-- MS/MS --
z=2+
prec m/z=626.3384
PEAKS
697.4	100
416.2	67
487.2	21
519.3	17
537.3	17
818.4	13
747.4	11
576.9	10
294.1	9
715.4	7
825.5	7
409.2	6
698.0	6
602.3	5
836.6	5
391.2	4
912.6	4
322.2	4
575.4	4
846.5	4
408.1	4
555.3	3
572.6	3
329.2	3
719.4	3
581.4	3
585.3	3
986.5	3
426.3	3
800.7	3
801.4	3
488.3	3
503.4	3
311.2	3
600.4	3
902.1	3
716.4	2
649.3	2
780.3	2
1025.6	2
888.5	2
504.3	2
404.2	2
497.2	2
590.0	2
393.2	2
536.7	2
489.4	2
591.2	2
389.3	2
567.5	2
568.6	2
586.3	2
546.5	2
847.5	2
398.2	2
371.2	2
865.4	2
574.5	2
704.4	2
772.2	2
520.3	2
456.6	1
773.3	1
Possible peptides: {"EPLSQPLAPGSR": "very strong"}
Modifications: none | Molecular formula: C54H90N16O18 | Calculated mass: 1250.6619 Da | Precursor error: +0.3 ppm | Intensity explained: 63% | Observed mass: 1250.662 Da
Matched peaks: 697.4 y7; 416.2 y4; 487.2 y5; 537.3 b5-H2O; 818.4 b8-H2O; 747.4 b7-H2O; 825.5 y8; 409.2 b4-H2O; 836.6 b8; 912.6 y9; 322.2 b3-H2O; 555.3 b5; 488.3 y5 iso1; 600.4 y6

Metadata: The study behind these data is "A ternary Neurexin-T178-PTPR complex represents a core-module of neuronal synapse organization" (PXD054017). The study's record names Mus musculus and Rattus norvegicus. Sample conditions: material: brain membrane fraction; treatment: affinity purification with anti-NRX1A; method: Orbitrap Elite, CID top10. For digestion, trypsin was used. Fragment tolerance: 0.5 m/z.